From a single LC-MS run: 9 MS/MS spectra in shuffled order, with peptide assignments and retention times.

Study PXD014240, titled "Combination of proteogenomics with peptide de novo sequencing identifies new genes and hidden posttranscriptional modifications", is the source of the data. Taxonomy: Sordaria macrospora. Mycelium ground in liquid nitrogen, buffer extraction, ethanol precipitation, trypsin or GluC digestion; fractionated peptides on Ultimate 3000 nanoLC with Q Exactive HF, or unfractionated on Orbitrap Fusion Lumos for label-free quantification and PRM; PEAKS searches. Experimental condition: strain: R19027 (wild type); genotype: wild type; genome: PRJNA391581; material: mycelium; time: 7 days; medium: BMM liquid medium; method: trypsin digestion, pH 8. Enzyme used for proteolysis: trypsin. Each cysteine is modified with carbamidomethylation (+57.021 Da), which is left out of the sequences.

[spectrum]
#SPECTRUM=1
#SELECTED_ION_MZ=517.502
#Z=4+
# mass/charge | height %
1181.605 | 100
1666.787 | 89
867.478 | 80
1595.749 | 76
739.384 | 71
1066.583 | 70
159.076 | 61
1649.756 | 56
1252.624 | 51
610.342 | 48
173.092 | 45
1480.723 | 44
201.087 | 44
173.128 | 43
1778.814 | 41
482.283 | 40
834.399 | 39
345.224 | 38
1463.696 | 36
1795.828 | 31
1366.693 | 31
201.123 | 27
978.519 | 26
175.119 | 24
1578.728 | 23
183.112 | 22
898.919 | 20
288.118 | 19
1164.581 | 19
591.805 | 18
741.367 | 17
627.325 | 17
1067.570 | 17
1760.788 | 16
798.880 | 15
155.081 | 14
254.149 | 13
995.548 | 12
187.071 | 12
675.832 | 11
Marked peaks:
y1 +R 175.12
y3 +GI 345.22
y4 +H 482.28
y5 +Q 610.34
y6 +E 739.38
y7 +K 867.48
y9 +AQ 1066.58
y10 +D 1181.61
y12 +NA 1366.69
y13 +N 1480.72
y14 +D 1595.75
y15 +A 1666.79
y16 +E 1795.83
b2 +IS 201.12
y8-NH3 978.52
y10-NH3 1164.58
y13-NH3 1463.70
y14-NH3 1578.73
y15-NH3 1649.76
y16-NH3 1778.81
b2-H2O 183.11
b3-H2O 254.15
a2 173.13
internal-SA 159.08
internal-AE-CO 173.09
internal-AD 187.07
internal-AE 201.09
internal-SAE 288.12
Peptide candidates: {"ISAEADNNADAQKEQHGIR": "99%"}
Elution time: 7.8 minutes

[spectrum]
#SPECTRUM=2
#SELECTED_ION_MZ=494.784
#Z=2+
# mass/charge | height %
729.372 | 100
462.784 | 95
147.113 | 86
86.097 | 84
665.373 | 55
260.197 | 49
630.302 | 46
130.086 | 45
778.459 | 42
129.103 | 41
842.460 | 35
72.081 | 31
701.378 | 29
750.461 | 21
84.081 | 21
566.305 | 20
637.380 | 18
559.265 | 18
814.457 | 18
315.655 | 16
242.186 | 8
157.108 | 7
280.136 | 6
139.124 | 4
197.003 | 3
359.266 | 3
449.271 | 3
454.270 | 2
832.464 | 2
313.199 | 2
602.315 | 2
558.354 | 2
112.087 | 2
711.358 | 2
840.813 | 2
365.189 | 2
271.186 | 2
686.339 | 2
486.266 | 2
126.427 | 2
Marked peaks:
y1 +K 147.11
y2 +I 260.20
y3 +V 359.27
y8 832.46
b5 559.27
b5²⁺ 280.14
b6 +A 630.30
b6²⁺ 315.66
b7 +V 729.37
b7²⁺ 365.19
b8 +I 842.46
y1-H2O 129.10
y1-NH3 130.09
y2-H2O 242.19
b6-CH4SO 566.31
b7-CH4SO 665.37
b7-H2O 711.36
b8-CH4SO 778.46
a3 313.20
a7 701.38
a8 814.46
parent-CH4SO²⁺ 462.78
parent-NH3²⁺ 486.27
immonium V 72.08
immonium K-NH3 84.08
immonium L/I 86.10
immonium R-NH3 112.09
Peptide candidates: {"RPSM[+15.9949]AAVIK": "99%"}
Elution time: 4.4 minutes

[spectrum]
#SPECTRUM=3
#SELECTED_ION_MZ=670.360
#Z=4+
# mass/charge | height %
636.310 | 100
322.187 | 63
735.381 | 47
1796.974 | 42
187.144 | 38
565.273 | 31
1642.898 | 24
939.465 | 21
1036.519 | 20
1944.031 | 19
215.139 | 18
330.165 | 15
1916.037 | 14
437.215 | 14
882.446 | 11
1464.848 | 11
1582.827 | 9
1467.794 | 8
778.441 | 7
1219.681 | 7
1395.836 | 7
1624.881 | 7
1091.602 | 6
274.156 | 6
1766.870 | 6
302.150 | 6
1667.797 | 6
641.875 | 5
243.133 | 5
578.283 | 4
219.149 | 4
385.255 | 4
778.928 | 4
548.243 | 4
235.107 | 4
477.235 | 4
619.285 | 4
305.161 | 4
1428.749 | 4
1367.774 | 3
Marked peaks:
y2 +FR 322.19
y3 +D 437.22
y4 +Q 565.27
y5 +A 636.31
y6 +V 735.38
y7 +F 882.45
y8 +G 939.47
y9 +P 1036.52
b2 +TI 215.14
b3 +D 330.17
b4 +F 477.24
b5 +T 578.28
b11²⁺ 641.88
b12 +L 1395.84
b13²⁺ +C 778.44
b14 +S 1642.90
b16 +PG 1796.97
b17 +F 1944.03
y2-NH3 305.16
y4-NH3 548.24
y5-NH3 619.29
b14-H2O 1624.88
a2 187.14
a17 1916.04
internal-PGF 302.15
Peptide candidates: {"TIDFTKPRPLLLCSPGFVAQDFR": "99%"}
Elution time: 73.9 minutes

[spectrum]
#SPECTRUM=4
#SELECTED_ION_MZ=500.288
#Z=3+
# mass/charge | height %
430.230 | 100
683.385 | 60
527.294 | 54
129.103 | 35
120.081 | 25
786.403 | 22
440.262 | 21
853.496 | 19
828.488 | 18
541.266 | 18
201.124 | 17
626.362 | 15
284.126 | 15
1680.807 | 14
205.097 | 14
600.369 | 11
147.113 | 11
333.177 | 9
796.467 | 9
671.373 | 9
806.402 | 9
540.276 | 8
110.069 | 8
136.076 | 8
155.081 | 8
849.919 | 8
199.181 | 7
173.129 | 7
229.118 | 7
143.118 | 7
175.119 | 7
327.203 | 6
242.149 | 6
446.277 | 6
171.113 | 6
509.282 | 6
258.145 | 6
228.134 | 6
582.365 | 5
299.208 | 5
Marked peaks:
y1 +K 147.11
y3 +GE 333.18
y4 +P 430.23
y6 +LQ 671.37
y7 +D 786.40
b3 +LKG 299.21
b6 +ITS 600.37
b8 +LD 828.49
y1-H2O 129.10
y2-H2O 258.15
y5-H2O 540.28
y5-NH3 541.27
b6-H2O 582.37
internal-PGE 284.13
Peptide candidates: {"LKGITSLDLQPGEK": "99%"}
Elution time: 41.0 minutes

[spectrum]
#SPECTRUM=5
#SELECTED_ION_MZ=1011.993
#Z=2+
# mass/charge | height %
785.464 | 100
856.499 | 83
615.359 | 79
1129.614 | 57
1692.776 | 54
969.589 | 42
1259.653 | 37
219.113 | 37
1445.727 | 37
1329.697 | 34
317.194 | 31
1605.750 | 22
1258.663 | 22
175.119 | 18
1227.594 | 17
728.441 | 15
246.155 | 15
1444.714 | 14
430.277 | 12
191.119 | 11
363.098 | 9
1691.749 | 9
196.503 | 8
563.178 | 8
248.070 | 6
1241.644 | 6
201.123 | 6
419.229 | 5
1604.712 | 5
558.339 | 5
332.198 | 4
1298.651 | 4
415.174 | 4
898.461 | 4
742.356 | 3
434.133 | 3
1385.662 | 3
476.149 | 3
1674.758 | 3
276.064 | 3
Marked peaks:
y1 +R 175.12
y2 +A 246.16
y3 +A 317.19
y4 +I 430.28
y5 +Q 558.34
y6 +G 615.36
y7 +L 728.44
y8 +G 785.46
y9 +A 856.50
y10 +L 969.59
y11 +C 1129.61
y12 +E 1258.66
y13 +A 1329.70
y14 +D 1444.71
b2 +FA 219.11
b3 +I 332.20
b4 +S 419.23
y12-NH3 1241.64
y16-NH3 1674.76
a2 191.12
internal-IS 201.12
internal-SC 248.07
internal-CD 276.06
internal-SCD 363.10
internal-SCDA 434.13
Peptide candidates: {"FAISCDAECLAGLGQIAAR": "99%"}
Elution time: 76.4 minutes

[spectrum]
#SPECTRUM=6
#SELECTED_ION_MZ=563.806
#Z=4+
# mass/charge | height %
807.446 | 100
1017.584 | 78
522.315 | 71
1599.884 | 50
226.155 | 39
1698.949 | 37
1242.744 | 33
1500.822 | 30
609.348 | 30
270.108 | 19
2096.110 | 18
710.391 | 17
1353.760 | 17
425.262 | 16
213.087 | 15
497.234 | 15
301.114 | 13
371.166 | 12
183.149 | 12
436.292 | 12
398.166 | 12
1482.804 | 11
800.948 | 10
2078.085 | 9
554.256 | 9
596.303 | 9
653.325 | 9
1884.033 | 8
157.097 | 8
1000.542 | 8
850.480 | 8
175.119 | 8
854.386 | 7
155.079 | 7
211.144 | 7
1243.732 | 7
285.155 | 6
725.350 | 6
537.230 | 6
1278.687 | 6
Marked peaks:
y1 +R 175.12
y3 +HL 425.26
y4 +P 522.32
y5 +S 609.35
y6 +T 710.39
y7 +P 807.45
y9 +PL 1017.58
y13 1500.82
y14 +V 1599.88
y15 +V 1698.95
y17 +GQ 1884.03
y19 +PD 2096.11
b2 +VG 157.10
b6 554.26
b7 +V 653.33
b20 2078.09
y12-H2O 1353.76
y13-H2O 1482.80
b6-NH3 537.23
a3 226.16
internal-PL-CO 183.15
internal-PL 211.14
internal-PD 213.09
internal-GPD 270.11
internal-GQV 285.16
internal-DGQ 301.11
internal-PDGQ 398.17
internal-PKPL 436.29
internal-PDGQV 497.23
internal-PDGQVV 596.30
Peptide candidates: {"VGPDGQVVEEPKPLPTSPHLR": "99%"}
Elution time: 39.4 minutes

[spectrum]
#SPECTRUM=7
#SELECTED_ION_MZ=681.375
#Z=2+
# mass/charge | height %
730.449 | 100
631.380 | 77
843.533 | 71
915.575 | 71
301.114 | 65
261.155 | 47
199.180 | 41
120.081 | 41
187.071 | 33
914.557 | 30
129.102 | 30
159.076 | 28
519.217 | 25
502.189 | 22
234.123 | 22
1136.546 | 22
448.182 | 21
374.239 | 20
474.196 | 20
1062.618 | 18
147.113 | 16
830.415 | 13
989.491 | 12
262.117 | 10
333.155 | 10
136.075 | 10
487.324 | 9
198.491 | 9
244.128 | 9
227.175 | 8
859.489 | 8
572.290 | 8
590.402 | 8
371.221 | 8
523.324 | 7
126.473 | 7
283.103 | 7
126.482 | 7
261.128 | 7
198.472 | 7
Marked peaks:
y1 +K 147.11
y2 +N 261.16
y3 +L 374.24
y4 +L 487.32
y6 +GS 631.38
y7 +V 730.45
y8 +I 843.53
y9 +A 914.56
b2 +DA 187.07
b3 +N 301.11
b4 +F 448.18
b5 +A 519.22
y1-H2O 129.10
y2-NH3 244.13
b3-H2O 283.10
b5-NH3 502.19
a2 159.08
internal-LL-CO 199.18
internal-LL 227.18
internal-NF-CO 234.12
internal-NF 262.12
internal-ANF 333.16
immonium F 120.08
Peptide candidates: {"DANFAIVGSLLNK": "99%"}
Elution time: 80.8 minutes

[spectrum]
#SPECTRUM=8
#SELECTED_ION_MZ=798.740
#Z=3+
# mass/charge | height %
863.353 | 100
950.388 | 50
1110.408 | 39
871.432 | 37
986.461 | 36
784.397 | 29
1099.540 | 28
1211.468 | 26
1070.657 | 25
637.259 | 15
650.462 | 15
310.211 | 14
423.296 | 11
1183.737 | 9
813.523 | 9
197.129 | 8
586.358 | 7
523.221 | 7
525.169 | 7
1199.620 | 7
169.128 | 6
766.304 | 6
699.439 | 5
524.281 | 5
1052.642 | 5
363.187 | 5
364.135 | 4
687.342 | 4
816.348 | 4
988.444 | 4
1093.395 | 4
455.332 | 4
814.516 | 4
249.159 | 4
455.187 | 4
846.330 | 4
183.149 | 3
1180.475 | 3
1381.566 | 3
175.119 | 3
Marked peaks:
y3 +SEK 363.19
y4 +C 523.22
y5 +N 637.26
y6 +E 766.30
y7 +P 863.35
y8 +S 950.39
y9 +C 1110.41
y10 +T 1211.47
y12 +GL 1381.57
b6 650.46
b7 +Y 813.52
b10 +LSG 1070.66
b11 +L 1183.74
y7-NH3 846.33
y9-NH3 1093.40
b10-H2O 1052.64
internal-VP 197.13
internal-PVL 310.21
internal-PVLI 423.30
internal-PVLIY 586.36
internal-PVLIYL 699.44
Peptide candidates: {"KVPVLIYLSGLTCSPENCSEK": "99%"}
Elution time: 71.5 minutes

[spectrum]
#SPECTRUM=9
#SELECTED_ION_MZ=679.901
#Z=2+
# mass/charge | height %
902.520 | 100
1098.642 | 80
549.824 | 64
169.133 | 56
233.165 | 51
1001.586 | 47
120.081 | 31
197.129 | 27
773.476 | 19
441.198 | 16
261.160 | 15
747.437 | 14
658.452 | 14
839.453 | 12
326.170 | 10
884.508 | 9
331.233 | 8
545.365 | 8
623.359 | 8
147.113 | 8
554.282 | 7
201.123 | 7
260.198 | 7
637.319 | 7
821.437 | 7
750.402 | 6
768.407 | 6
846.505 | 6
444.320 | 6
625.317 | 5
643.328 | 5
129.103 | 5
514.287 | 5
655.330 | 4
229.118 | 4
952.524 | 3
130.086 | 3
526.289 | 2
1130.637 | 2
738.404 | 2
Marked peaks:
y1 +K 147.11
y2 +L 260.20
y3 +A 331.23
y4 +L 444.32
y5 +T 545.37
y6 +L 658.45
y7 +D 773.48
y8 +E 902.52
y9 +V 1001.59
y10 +P 1098.64
y10²⁺ 549.82
y11²⁺ +F 623.36
b2 +IF 261.16
y1-H2O 129.10
y1-NH3 130.09
y8-H2O 884.51
a2 233.17
internal-PV-CO 169.13
internal-PV 197.13
internal-VE-CO 201.12
internal-VE 229.12
internal-PVE 326.17
internal-PVED 441.20
internal-PVEDL 554.28
internal-PVEDLT 655.33
immonium F 120.08
Peptide candidates: {"IFPVEDLTLALK": "99%"}
Elution time: 86.8 minutes